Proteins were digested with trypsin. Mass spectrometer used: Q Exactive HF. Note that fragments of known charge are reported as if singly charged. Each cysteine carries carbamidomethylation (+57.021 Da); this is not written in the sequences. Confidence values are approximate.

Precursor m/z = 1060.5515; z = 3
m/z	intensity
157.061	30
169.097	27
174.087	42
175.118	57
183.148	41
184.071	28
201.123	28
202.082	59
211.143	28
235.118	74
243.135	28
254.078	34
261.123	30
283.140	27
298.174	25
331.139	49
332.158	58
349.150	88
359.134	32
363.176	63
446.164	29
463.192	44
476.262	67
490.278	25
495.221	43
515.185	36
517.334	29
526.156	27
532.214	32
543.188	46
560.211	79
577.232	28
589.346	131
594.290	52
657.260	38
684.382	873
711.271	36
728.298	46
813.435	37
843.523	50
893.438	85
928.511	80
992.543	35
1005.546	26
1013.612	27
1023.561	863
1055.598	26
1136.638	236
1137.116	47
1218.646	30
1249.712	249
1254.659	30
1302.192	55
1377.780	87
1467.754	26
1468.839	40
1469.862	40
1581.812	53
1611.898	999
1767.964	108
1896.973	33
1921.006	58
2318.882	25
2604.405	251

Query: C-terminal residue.
Arginine, R.

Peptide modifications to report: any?
None to report.

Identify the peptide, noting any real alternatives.
#1 NSFNNPAYYVLEGVPHQLLPLEPPPFAR (confident, 99%)

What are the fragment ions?
169.097 is int. PA, 174.087 is a2, 175.118 is y1, 183.148 is int. LP-CO, 184.071 is b2-H2O, 202.082 is b2, 211.143 is int. LP, 235.118 is int. PH, 243.135 is int. LE, 283.140 is int. NPA, 331.139 is b3-H2O, 332.158 is int. PAY, 349.150 is b3, 363.176 is int. PHQ, 446.164 is b4-NH3, 463.192 is b4, 476.262 is int. PHQL, 490.278 is y4, 495.221 is int. PAYY, 560.211 is b5-NH3, 577.232 is b5, 589.346 is int. PHQLL, 594.290 is int. PAYYV, 657.260 is b6-NH3, 684.382 is y6, 728.298 is b7-NH3, 813.435 is y7, 1005.546 is y18++, 1023.561 is y9, 1136.638 is y10, 1249.712 is y11, 1302.192 is y23++, 1377.780 is y12, 1467.754 is b26++, 1611.898 is y14, 1767.964 is y16

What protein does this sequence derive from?
Phosphatidylinositol 3,4,5-trisphosphate 5-phosphatase 2 (Inppl1, A0A061IIA1), residues 976 to 1003 (shared; other genes: 2).

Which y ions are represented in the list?
y1, y4, y6, y7, y9, y10, y11, y12, y14, y16, y18 and y23.